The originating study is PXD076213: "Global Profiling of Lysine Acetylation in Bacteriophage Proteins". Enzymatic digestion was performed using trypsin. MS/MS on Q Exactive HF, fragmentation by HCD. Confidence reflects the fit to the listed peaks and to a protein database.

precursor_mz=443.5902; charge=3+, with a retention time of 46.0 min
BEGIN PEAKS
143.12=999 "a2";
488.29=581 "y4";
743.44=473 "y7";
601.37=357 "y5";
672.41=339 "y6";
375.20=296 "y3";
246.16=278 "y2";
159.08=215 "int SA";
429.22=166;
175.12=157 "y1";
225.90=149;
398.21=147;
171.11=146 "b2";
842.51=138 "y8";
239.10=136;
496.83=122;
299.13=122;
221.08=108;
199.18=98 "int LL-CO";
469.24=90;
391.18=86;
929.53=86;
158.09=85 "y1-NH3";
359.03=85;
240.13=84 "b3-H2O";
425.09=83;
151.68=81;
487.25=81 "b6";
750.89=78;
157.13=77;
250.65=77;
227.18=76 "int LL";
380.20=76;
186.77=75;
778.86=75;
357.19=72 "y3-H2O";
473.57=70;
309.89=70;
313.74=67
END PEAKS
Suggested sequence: GISAASVAALLEAR
Match confidence: high
Close rivals: none found
Formula: C57H101N17O19 | Theoretical neutral mass: 1327.7460 Da | Explained intensity: 68% | Backbone bonds with an ion: 9 of 13